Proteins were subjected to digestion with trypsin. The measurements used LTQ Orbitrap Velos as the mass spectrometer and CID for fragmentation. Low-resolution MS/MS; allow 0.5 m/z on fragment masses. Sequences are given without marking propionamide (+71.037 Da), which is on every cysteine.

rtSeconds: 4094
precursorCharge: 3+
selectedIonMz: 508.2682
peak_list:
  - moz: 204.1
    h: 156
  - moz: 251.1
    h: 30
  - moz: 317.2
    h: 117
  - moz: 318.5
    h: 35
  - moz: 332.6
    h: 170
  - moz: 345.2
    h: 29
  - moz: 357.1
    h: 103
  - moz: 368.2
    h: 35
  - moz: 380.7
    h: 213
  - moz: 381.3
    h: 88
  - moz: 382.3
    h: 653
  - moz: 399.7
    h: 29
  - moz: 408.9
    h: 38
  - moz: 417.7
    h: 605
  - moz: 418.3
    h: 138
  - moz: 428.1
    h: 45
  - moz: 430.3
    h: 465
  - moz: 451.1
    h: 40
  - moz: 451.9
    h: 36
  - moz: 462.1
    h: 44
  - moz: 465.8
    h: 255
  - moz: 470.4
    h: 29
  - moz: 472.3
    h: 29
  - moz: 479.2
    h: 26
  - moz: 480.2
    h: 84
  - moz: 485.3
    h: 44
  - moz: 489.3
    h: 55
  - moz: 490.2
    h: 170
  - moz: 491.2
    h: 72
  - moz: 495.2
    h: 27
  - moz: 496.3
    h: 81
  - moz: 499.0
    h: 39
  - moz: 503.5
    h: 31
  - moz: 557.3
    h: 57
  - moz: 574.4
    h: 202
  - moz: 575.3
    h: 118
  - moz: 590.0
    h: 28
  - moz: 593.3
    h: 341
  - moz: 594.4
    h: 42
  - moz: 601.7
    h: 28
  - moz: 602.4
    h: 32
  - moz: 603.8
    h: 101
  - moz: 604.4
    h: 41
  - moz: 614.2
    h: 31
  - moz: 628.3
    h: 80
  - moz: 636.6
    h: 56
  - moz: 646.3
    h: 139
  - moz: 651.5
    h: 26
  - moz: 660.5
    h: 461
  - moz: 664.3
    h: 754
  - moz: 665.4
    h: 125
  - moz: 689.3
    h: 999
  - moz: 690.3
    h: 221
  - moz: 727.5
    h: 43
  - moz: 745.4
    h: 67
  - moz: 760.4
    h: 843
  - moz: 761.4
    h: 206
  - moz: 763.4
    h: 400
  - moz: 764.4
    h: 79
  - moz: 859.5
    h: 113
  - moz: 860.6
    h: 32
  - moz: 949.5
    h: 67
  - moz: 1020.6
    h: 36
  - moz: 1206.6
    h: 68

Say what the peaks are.
204.1 → y2
251.1 → b2
317.2 → y3
332.6 → b7^2
345.2 → y6^2
380.7 → y7^2
382.3 → b8^2
417.7 → b9^2
430.3 → y8^2
462.1 → b5-18
465.8 → y9^2
480.2 → b5
485.3 → y4-18
574.4 → y5
593.3 → b6 or y12^2
603.8 → b12^2
646.3 → b7-18
660.5 → b13^2
664.3 → b7
665.4 → b7 isotope
689.3 → y6
690.3 → y6 isotope
745.4 → b8-18
760.4 → y7
761.4 → y7 isotope
763.4 → b8
764.4 → b8 isotope
859.5 → y8
860.6 → y8 isotope
949.5 → b10
1020.6 → b11
1206.6 → b12

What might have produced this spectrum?
YSSAALAVADAWLGK
Confidence: confident

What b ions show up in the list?
b2, b5, b7, b8, b9, b10, b11, b12 and b13.